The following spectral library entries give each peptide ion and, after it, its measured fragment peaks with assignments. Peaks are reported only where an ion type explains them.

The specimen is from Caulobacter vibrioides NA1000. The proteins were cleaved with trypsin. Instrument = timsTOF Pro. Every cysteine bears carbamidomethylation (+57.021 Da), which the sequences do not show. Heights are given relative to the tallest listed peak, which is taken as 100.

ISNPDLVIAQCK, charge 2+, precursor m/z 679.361
506.24 58 (y4)
509.24 12 (b5-H2O)
510.22 10 (b5-NH3)
522.28 50 (y9^2)
527.25 15 (b5)
579.30 16 (y10^2)
619.32 60 (y5)
640.33 9 (b6)
718.38 26 (y6)
831.47 26 (y7)
946.51 16 (y8)
1043.55 100 (y9)
1139.57 26 (y10-H2O)
1157.59 14 (y10)
1244.62 20 (y11)
Conf.: confident

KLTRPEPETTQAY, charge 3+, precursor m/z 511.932
227.10 11 (internal PE)
476.27 16 (b8^2)
499.34 20 (b4)
526.79 57 (b9^2)
568.31 35 (b10-H2O^2)
632.34 24 (b11-H2O^2)
641.34 31 (b11^2)
676.86 36 (b12^2)
725.44 11 (b6)
1153.62 78 (b10)
1281.68 100 (b11)
Conf.: confident